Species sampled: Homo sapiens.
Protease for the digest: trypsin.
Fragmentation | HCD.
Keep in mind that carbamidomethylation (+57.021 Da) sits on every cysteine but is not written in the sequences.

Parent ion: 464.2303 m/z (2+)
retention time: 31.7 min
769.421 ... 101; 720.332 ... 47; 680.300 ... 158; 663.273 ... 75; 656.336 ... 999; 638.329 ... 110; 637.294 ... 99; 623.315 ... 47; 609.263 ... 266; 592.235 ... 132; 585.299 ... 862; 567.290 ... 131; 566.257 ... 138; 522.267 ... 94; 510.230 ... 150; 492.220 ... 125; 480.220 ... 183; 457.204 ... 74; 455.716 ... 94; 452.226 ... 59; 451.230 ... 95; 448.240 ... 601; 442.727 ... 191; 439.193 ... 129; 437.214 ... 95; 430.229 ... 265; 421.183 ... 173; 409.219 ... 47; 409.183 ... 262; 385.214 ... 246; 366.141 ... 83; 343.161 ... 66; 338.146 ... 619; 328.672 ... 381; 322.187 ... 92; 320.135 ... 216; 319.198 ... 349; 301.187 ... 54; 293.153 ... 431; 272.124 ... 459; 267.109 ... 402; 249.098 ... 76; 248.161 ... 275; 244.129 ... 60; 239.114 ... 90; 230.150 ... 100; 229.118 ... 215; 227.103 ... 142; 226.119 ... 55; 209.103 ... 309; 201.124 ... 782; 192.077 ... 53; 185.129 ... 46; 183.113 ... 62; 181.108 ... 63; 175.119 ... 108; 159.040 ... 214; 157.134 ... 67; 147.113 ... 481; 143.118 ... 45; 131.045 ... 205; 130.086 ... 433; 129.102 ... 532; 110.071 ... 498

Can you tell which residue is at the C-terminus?
Lysine [K].

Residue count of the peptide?
8 residues long.

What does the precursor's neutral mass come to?
The neutral mass is 926.446 Da, from (m/z − 1.00728) × 2.

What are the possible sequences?
[Carbamyl]-DLAHEATK
Conf.: 99%

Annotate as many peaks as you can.
y6 (656.336) | y5 (585.299) | int AHE (338.146) | y4 (448.240) | y1-H2O (129.102) | imm H (110.071) | y1 (147.113) | b2 (272.124) | y1-NH3 (130.086) | y5 2+ (293.153) | int HE (267.109) | y6 2+ (328.672) | y3 (319.198) | int AH (209.103) | y2 (248.161) | b5 (609.263) | y4-H2O (430.229) | int AHEA (409.183) | y7 2+ (385.214) | int AHE-H2O (320.135) | b1 (159.040) | a1 (131.045) | b4 (480.220) | b6 (680.300) | y5-H2O (567.290) | int HEAT (439.193) | y6-H2O (638.329) | y7 (769.421) | y2-H2O (230.150) | int LAHE (451.230) | parent-NH3 2+ (455.716) | int LAH (322.187) | int HE-CO (239.114) | int HE-H2O (249.098) | int LA-CO (157.134) | b3 (343.161) | int AH-CO (181.108) | a2 (244.129) | a4 (452.226) | y3-H2O (301.187) | int LA (185.129)

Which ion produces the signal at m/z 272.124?
You are looking at b2 at m/z 272.124, which corresponds to the first 2 residues (DL), charge 1+.

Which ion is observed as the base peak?
m/z 656.336: y6, the last 6 residues (AHEATK), charge 1+.